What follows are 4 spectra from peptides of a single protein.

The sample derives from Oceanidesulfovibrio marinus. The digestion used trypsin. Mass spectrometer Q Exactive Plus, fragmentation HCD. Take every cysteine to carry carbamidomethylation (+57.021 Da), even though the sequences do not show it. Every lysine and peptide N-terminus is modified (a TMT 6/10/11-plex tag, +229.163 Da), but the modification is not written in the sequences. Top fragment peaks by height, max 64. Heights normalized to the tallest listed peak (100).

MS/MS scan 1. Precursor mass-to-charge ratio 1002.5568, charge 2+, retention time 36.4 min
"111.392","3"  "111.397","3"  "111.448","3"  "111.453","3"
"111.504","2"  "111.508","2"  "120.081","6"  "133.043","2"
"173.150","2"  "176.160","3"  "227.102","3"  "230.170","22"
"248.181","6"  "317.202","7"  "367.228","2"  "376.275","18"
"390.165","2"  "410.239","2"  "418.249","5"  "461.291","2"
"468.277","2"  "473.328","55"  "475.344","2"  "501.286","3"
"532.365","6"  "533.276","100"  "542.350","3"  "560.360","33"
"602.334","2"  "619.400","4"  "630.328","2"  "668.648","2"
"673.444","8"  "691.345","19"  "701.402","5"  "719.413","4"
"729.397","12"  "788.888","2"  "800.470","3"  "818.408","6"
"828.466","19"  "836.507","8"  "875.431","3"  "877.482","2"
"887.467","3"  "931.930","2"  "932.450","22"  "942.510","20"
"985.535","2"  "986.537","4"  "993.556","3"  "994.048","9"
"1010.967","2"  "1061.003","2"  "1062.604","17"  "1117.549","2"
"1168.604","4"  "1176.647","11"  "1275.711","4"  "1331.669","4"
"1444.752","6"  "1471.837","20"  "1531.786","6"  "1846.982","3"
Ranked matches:
1. STDPVVNPEYISPK - 0.99
Matched peaks: 227.10 is internal-PE, 230.17 is intact tag, 317.20 is b1, 376.28 is y1, 390.17 is internal-PEY, 410.24 is internal-PVVN, 418.25 is b2, 473.33 is y2, 533.28 is b3, 542.35 is y3-H2O, 560.36 is y3, 602.33 is a4, 630.33 is b4, 673.44 is y4, 701.40 is a5, 729.40 is b5, 800.47 is a6, 828.47 is b6, 836.51 is y5, 942.51 is b7, 993.56 is parent-H2O 2+, 994.05 is parent-NH3 2+, 1062.60 is y7, 1168.60 is b9, 1176.65 is y8, 1275.71 is y9, 1331.67 is b10, 1444.75 is b11, 1471.84 is y11, 1531.79 is b12

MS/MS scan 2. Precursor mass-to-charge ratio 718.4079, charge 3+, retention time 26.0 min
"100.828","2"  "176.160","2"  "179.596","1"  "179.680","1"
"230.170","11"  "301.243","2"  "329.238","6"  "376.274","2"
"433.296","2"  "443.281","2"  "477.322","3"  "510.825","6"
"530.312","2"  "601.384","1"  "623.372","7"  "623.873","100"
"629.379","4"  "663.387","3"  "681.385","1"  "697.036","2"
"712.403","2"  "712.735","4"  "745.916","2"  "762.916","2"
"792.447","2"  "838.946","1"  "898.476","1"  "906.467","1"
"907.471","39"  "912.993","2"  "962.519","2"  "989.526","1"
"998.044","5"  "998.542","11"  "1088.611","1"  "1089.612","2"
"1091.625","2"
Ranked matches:
1. VNSVYDPEKGETK - 0.99
Matched peaks: 230.17 is intact tag, 301.24 is a1, 329.24 is b1, 376.27 is y1, 443.28 is b2, 477.32 is y2, 510.83 is y5 2+, 530.31 is b3, 601.38 is a4, 623.87 is y7 2+, 629.38 is b4, 663.39 is y4, 681.39 is y8 2+, 712.40 is parent-H2O 3+, 712.74 is parent-NH3 3+, 745.92 is b9 2+, 762.92 is y9 2+, 792.45 is b5, 838.95 is b11 2+, 907.47 is b6, 912.99 is y12 2+

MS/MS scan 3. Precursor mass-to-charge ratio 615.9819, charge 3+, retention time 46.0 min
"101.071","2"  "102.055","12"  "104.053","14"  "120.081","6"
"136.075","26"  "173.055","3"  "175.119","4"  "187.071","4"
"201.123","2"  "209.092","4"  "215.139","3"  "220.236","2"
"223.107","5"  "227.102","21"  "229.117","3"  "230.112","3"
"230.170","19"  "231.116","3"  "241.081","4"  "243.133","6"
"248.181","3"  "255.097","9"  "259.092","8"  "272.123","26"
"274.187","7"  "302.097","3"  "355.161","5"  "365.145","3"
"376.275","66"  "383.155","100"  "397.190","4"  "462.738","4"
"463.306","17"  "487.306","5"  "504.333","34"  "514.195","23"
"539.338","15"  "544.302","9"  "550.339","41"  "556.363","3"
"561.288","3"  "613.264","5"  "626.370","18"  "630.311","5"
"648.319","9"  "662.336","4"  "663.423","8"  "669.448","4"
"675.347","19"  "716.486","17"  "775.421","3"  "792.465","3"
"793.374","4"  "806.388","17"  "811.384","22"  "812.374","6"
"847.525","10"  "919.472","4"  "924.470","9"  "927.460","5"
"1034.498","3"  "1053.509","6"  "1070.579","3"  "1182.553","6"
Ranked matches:
1. WQMMIN[Deamidated]GESYK - 0.99
Matched peaks: 101.07 is Q immonium, 102.06 is E immonium, 104.05 is M immonium, 136.08 is Y immonium, 230.17 is intact tag, 302.10 is internal-N[Deamidated]GE, 376.28 is y1, 539.34 is y2, 544.30 is b2, 626.37 is y3, 675.35 is b3, 806.39 is b4, 919.47 is b5, 927.46 is y6, 1034.50 is b6

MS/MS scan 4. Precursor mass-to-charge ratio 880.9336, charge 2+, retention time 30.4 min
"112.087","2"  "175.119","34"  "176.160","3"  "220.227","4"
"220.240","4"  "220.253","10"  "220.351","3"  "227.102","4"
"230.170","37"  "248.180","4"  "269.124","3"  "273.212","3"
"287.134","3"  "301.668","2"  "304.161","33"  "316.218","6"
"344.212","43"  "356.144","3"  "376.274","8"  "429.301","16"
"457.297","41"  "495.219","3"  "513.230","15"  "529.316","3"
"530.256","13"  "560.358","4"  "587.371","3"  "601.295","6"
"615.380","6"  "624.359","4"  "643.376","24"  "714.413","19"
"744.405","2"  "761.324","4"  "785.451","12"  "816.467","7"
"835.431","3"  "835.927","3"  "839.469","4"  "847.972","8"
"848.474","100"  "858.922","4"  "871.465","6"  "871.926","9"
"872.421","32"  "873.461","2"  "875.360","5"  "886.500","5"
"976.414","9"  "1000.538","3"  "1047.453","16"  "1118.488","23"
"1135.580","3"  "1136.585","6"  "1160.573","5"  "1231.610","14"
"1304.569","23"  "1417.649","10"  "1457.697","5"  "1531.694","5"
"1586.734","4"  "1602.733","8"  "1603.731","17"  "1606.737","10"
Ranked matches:
1. NLWAATNCAPEER - 0.99
Matched peaks: 112.09 is R-NH3 immonium, 175.12 is y1, 227.10 is internal-PE, 230.17 is intact tag, 287.13 is y2-NH3, 304.16 is y2, 316.22 is a1, 344.21 is b1, 356.14 is internal-PEE, 429.30 is a2, 457.30 is b2, 513.23 is y4-NH3, 530.26 is y4, 601.30 is y5, 615.38 is a3, 643.38 is b3, 714.41 is b4, 761.32 is y6, 785.45 is b5, 871.93 is parent-H2O 2+, 872.42 is parent-NH3 2+, 875.36 is y7, 886.50 is b6, 976.41 is y8, 1000.54 is b7, 1047.45 is y9, 1118.49 is y10, 1160.57 is b8, 1231.61 is b9, 1304.57 is y11, 1417.65 is y12, 1457.70 is b11, 1586.73 is b12

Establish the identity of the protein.
Adenylyl-sulfate reductase subunit alpha (DQK91_00230, A0A6P1ZPA3).

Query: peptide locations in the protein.
WQMMINGESYK (161-171), NLWAATNCAPEER (391-403), STDPVVNPEYISPK (525-538), VNSVYDPEKGETK (640-652).

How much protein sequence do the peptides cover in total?
51 out of 664 residues (8%).